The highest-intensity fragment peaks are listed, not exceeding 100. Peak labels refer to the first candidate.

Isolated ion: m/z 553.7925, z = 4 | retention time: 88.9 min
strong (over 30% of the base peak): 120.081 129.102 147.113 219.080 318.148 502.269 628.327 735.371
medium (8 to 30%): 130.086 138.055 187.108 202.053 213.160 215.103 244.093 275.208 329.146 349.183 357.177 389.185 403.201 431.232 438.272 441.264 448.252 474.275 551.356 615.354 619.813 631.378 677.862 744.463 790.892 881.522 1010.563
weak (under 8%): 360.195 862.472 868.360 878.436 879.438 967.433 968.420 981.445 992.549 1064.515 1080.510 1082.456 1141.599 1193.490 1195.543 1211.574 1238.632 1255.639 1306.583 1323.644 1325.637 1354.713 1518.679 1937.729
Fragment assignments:
129.102  y1-H2O
130.086  y1-NH3
147.113  y1
187.108  internal-DV-CO
213.160  internal-VL
215.103  internal-DV
219.080  b2
244.093  internal-QD
275.208  y2
318.148  b3
329.146  internal-DVN
357.177  internal-LQD
360.195  internal-M(+15.99)VL
431.232  b4
438.272  b5-CH4SO
441.264  y7 2+
474.275  a5
502.269  b5
551.356  b6-CH4SO
615.354  b6
619.813  y10-NH3 2+
628.327  y10 2+
631.378  y5
677.862  y11 2+
735.371  y12 2+
744.463  y6
790.892  y13-NH3 2+
881.522  y7
992.549  y8-H2O
1010.563  y8
1141.599  y9
1255.639  y10
1354.713  y11
Best hit: AM(+15.99)VLALQDVNMEHLENLKK - 99%
Modified residues: oxidation on M2
Explained intensity: 78%
Backbone bonds with an ion: 15 of 18
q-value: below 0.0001
Organism: Homo sapiens
Observed mass: 2211.141 Da

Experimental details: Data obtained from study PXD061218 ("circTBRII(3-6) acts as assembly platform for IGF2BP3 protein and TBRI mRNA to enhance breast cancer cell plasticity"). Organism: Homo sapiens. Recorded for this sample: strain: MDA-MB-231; material: cell lysate; extract: RNA pull-down with biotinylated antisense probe, on-bead tryptic digest. Proteolysis: trypsin. The spectra come from Orbitrap Exploris 480, and fragmentation was by HCD.